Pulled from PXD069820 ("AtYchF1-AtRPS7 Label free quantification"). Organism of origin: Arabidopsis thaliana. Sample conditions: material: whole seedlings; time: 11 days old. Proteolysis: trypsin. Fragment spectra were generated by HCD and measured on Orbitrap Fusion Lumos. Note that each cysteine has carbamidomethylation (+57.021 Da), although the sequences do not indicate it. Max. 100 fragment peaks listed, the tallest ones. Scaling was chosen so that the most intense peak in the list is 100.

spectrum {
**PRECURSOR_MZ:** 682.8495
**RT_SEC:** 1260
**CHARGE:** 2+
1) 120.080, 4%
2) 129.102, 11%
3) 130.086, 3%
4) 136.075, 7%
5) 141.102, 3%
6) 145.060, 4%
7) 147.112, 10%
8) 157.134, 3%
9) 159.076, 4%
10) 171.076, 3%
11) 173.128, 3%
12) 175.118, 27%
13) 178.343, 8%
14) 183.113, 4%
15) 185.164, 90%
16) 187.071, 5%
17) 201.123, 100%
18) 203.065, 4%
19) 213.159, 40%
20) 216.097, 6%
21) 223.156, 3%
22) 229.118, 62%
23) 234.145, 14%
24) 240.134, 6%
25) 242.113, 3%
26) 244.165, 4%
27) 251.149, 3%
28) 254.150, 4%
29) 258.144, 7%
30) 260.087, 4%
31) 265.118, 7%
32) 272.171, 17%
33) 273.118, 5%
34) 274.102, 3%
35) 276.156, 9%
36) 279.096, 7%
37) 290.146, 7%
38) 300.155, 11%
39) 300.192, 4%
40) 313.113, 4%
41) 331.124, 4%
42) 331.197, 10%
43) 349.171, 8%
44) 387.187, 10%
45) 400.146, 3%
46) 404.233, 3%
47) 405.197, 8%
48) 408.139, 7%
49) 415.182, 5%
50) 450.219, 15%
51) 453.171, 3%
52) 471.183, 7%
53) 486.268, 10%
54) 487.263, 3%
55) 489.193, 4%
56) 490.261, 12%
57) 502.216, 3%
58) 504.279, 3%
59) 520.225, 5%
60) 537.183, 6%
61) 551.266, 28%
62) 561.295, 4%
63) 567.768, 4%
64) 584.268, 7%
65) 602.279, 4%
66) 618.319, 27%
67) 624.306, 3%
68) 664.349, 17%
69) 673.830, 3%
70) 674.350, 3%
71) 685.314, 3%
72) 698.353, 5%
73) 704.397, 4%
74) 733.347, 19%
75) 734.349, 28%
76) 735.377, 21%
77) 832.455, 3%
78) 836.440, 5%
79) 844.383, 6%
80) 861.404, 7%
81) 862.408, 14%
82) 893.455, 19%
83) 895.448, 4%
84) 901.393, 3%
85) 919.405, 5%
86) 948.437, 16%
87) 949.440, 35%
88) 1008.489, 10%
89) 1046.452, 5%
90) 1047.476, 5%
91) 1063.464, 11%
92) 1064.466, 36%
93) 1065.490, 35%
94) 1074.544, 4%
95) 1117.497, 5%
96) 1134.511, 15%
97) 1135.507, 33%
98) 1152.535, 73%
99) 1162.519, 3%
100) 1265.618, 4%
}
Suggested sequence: VLSGDGTALTTDSK, 99%
Modifications: none | Calculated mass: 1363.6831 Da | Error: +1.0 ppm | Intensity explained: 35% | Bond coverage: 12 of 13 | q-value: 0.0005 | Residues the ladder does not order: T7-A8
Labelled peaks:
m/z 147.112: y1 +K
m/z 234.145: y2 +S
m/z 349.171: y3 +D
m/z 450.219: y4 +T
m/z 551.266: y5 +T
m/z 664.349: y6 +L
m/z 836.440: y8 +TA
m/z 893.455: y9 +G
m/z 1008.489: y10 +D
m/z 1152.535: y12 +SG
m/z 1265.618: y13 +L
m/z 213.159: b2 +VL
m/z 300.192: b3 +S
m/z 129.102: y1-H2O
m/z 130.086: y1-NH3
m/z 1135.507: y12-NH3
m/z 567.768: y12-H2O^2
m/z 624.306: y13-H2O^2
m/z 185.164: a2
m/z 240.134: int. LSG-H2O
m/z 258.144: int. LSG
m/z 260.087: int. SGD
m/z 274.102: int. DGT
m/z 331.124: int. GDGT